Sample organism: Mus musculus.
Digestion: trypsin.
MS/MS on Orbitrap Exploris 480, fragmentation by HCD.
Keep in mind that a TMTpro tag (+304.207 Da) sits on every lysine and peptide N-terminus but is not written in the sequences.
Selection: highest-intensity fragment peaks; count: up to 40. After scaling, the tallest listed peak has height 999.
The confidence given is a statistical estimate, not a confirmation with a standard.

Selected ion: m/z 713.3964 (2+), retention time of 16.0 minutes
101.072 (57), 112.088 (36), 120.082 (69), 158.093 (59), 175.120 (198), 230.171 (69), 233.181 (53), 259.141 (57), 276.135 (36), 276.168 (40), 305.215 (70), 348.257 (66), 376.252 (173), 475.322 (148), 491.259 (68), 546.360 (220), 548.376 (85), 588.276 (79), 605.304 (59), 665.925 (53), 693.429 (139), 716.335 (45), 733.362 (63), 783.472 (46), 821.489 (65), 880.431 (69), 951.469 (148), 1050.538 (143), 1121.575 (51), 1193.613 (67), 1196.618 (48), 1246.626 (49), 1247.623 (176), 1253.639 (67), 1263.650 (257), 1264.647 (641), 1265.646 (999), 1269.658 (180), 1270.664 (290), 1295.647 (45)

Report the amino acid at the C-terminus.
It is arginine (R).

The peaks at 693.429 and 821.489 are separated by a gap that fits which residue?
Subtraction gives 128.060, which matches the residue mass of glutamine (Q) (128.059).

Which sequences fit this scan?
AVAFQNSQTR (confident)

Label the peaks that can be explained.
546.360 → b3
175.120 → y1
376.252 → b1
475.322 → b2
951.469 → y8
1050.538 → y9
693.429 → b4
588.276 → y5-NH3
305.215 → cleaved tag
880.431 → y7
120.082 → imm(F)
491.259 → y4
348.257 → a1
821.489 → b5
733.362 → y6
605.304 → y5
158.093 → y1-NH3
101.072 → imm(Q)
259.141 → y2-NH3
716.335 → y6-NH3
276.168 → y2
112.088 → imm(R-NH3)

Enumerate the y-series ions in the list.
y1, y2, y4, y5, y6, y7, y8 and y9.

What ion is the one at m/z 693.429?
You are looking at b4 at m/z 693.429, which corresponds to the first 4 residues (AVAF), charge 1+.